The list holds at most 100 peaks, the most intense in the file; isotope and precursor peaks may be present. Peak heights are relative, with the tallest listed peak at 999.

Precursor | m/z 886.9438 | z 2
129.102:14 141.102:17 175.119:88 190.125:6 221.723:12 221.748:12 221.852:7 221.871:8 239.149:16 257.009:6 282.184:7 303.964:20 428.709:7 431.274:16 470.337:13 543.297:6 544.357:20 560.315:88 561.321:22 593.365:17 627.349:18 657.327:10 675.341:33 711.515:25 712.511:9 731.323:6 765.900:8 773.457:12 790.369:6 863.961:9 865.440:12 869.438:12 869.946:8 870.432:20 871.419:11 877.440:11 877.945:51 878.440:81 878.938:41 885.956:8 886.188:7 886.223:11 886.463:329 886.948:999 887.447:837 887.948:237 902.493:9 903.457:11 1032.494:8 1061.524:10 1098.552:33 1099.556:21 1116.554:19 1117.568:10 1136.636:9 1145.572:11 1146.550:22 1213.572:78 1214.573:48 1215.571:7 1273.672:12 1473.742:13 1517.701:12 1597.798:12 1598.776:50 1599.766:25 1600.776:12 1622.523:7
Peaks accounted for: precursor(2+) at 886.95; precursor(2+) isotope at 887.45; precursor(2+) 2nd isotope at 887.95; y1 at 175.12; precursor-NH3(2+) at 878.44; precursor-H2O(2+) at 877.95; b13 at 1598.78; precursor-NH3(2+) isotope at 878.94; y5 at 675.34; b9 at 1098.55; b13 isotope at 1599.77; b9 isotope at 1099.56; b7 at 870.43; b13 2nd isotope at 1600.78; y7 at 903.46; y5-H2O at 657.33; y6 at 790.37
Top candidate: NEKLQWAIDEEELR
Probability: 0.40
Not ruled out: VRELENEVENEQKR selected as M+1, probability 0.15
Another sequence also explains some of the peaks.

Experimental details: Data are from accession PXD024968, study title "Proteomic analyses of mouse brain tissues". Taxonomy: Mus musculus. For digestion, trypsin was used. These are HCD spectra acquired on Q Exactive HF.